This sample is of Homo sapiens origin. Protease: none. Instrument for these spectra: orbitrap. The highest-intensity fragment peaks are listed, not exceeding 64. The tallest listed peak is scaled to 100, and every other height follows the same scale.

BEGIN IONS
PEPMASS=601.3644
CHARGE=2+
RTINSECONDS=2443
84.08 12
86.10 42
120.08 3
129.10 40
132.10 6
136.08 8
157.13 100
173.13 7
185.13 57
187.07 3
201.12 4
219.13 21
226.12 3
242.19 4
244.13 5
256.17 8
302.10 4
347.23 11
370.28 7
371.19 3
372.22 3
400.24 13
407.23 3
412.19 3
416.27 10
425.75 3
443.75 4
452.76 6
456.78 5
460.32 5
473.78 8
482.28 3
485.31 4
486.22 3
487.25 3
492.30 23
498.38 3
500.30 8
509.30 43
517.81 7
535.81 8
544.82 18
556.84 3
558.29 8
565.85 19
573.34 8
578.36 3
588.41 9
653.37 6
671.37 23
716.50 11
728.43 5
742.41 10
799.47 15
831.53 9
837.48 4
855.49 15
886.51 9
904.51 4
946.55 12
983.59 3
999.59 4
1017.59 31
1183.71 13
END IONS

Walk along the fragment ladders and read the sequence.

In neutral form, the 2+ precursor at m/z 601.3644 has a mass of 1200.714 Da.

y-ion series, C-terminus onward, starting at 19.018 (water plus a proton):
y1 132.10: +113.08 = L/I
y2 219.13: +87.03 = S
y3 347.23: +128.10 = K
y4 460.32: +113.09 = L/I
y5 588.41: +128.09 = K
y6 716.50: +128.09 = K
y7 831.53: +115.03 = D
y8 946.55: +115.02 = D
y9 1017.59: +71.04 = A
Final y -> MH+: 184.13 = a gap that may be A + L/I (this step gives no order)

In the b series, reading runs from the N-terminus and begins at a proton (1.007):
b2 185.13: +184.12 = a gap that may be A + L/I (this step gives no order)
b3 256.17: +71.04 = A
b4 371.19: +115.02 = D
b5 486.22: +115.03 = D
b7 742.41: +256.19 = perhaps K + K
b8 855.49: +113.08 = L/I
b9 983.59: +128.10 = K
From the final b ion to the full peptide (MH+, water subtracted): 200.12 = a gap that may be L/I + S, or T + V (this step gives no order)

Reading, N- to C-terminus: <gap 184.12>ADDKKLKSL (unresolved stretches are given as masses). L = Leu or Ile.

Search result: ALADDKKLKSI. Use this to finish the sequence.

184.12 Da is AL, whose residues add up to 184.121.
Its calculated mass is 1200.708 Da, and the precursor gives 1200.714.

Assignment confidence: confident
Ions assigned: {"y1": 132.10, "y2": 219.13, "y3": 347.23, "y4": 460.32, "y5": 588.41, "y6": 716.50, "y7": 831.53, "y7^2+": 416.27, "y8": 946.55, "y8^2+": 473.78, "y9": 1017.59, "y9^2+": 509.30, "y10^2+": 565.85, "b2": 185.13, "b3": 256.17, "b4": 371.19, "b5": 486.22, "b7": 742.41, "b8": 855.49, "b9": 983.59, "b9^2+": 492.30, "b10^2+": 535.81, "y2-H2O": 201.12, "y9-H2O": 999.59, "y9-H2O^2+": 500.30, "y10-H2O^2+": 556.84, "b8-H2O": 837.48, "a2": 157.13, "int AD": 187.07, "int KL": 242.19, "int DK": 244.13, "int ADD": 302.10, "int KKL": 370.28, "int DKK": 372.22, "int DKKL": 485.31, "int DDKK": 487.25, "int KKLK": 498.38, "immonium K-NH3": 84.08, "immonium L/I": 86.10}